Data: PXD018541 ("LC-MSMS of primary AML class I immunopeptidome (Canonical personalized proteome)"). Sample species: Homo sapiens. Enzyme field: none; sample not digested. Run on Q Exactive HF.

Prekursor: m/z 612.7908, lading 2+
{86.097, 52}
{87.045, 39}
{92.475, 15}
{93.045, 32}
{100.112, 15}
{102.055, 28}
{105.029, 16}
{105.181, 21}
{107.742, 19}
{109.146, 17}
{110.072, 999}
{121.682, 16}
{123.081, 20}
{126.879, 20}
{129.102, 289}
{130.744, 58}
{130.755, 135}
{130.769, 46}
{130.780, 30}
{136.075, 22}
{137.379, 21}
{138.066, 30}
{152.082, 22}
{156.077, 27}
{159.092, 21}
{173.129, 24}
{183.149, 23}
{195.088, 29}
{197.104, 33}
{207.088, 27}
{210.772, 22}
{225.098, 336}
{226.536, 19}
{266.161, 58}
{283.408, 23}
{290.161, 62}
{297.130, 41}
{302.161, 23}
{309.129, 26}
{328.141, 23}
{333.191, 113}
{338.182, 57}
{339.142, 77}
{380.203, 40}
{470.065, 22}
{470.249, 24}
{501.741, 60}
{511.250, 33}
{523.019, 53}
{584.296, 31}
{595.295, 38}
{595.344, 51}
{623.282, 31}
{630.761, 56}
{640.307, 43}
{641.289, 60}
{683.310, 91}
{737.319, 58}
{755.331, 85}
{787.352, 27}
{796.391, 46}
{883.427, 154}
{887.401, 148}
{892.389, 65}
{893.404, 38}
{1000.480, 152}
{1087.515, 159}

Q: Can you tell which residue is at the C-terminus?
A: That is tryptophan (W).

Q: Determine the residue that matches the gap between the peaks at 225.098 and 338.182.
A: Observed 113.084, residue mass 113.084, matched to leucine or isoleucine (L/I).

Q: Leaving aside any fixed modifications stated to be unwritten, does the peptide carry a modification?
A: No modifications to list.

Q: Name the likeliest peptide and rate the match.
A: HSITSDNHKW, probability 99%

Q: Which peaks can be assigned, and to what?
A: 86.097 [imm(L/I)]; 110.072 [imm(H)]; 159.092 [imm(W)]; 197.104 [a2]; 207.088 [b2-H2O]; 225.098 [b2]; 266.161 [internal-HK]; 333.191 [y2]; 338.182 [b3]; 380.203 [internal-NHK]; 470.249 [y3]; 501.741 [b9-H2O^2]; 584.296 [y4]; 623.282 [b6-H2O]; 641.289 [b6]; 737.319 [b7-H2O]; 755.331 [b7]; 887.401 [y7]; 892.389 [b8]; 1000.480 [y8]; 1087.515 [y9]

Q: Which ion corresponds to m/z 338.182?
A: Ion: b3. m/z: 338.182. Corresponds to the first 3 residues (HSI), charge 1+.

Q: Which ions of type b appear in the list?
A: b2, b3, b6, b7 and b8.

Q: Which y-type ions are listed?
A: y2, y3, y4, y7, y8 and y9.

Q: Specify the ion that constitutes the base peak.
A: m/z: 110.072 | Ion: imm(H) | Description: the immonium ion of histidine